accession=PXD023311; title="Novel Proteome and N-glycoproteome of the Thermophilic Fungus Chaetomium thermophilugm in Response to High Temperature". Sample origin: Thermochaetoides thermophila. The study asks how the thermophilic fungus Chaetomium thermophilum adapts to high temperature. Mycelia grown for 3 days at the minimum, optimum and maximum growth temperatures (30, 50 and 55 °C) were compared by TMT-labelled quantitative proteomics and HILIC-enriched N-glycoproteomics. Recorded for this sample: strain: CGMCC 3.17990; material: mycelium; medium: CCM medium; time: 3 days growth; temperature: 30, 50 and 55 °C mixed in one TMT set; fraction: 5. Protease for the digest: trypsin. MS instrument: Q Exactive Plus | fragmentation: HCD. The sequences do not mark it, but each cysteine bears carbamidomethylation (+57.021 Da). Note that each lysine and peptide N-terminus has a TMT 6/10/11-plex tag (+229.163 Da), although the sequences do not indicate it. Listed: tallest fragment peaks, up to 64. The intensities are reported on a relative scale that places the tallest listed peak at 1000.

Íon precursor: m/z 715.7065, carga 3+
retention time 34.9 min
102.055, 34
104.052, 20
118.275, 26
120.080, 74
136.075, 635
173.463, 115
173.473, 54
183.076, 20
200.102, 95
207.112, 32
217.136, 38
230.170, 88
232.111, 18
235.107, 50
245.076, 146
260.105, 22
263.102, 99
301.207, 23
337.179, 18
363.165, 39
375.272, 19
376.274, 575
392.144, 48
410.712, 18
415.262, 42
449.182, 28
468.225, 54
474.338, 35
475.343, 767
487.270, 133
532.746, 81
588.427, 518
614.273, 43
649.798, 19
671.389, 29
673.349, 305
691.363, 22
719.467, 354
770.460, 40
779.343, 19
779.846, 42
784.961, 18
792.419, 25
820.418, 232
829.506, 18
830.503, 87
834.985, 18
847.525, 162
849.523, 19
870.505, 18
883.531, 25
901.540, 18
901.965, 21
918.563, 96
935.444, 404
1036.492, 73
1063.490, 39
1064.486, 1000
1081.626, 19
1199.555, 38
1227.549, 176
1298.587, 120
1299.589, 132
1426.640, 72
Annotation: 376.274 -> y1 +K; 475.343 -> y2 +V; 588.427 -> y3 +L; 719.467 -> y4 +M; 847.525 -> y5 +Q; 918.563 -> y6 +A; 1081.626 -> y7 +Y; 301.207 -> b1 +A; 487.270 -> b3 +GE; 673.349 -> b4 +W; 820.418 -> b5 +F; 935.444 -> b6 +D; 1064.486 -> b7 +E; 1227.549 -> b8 +Y; 1298.587 -> b9 +A; 1426.640 -> b10 +Q; 830.503 -> y5-NH3; 901.540 -> y6-NH3; 792.419 -> a5; 1036.492 -> a7; 1199.555 -> a8; 200.102 -> internal AQ; 207.112 -> internal YA-CO; 232.111 -> internal QM-CO; 235.107 -> internal YA; 245.076 -> internal DE; 260.105 -> internal QM; 263.102 -> internal FD; 363.165 -> internal YAQ; 392.144 -> internal FDE; 449.182 -> internal WFD; 102.055 -> Imm-E; 104.052 -> Imm-M; 120.080 -> Imm-F; 136.075 -> Imm-Y; 230.170 -> tag ion; 1299.589 -> b9 isotope
Candidate sequences: {"AGEWFDEYAQMLVK": "high"}
Mods: only the fixed ones | Calculated mass: 2144.1018 Da | Explained intensity: 88% | Cleavages seen: 12 of 13 | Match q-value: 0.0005 | Protein: Glucanase (CTHT_0042000, G0SAE6) | Location: 361-374 | Protein's organism: Chaetomium thermophilum | Precursor neutral mass: 2144.098 Da | Residues the ladder does not order: G2-E3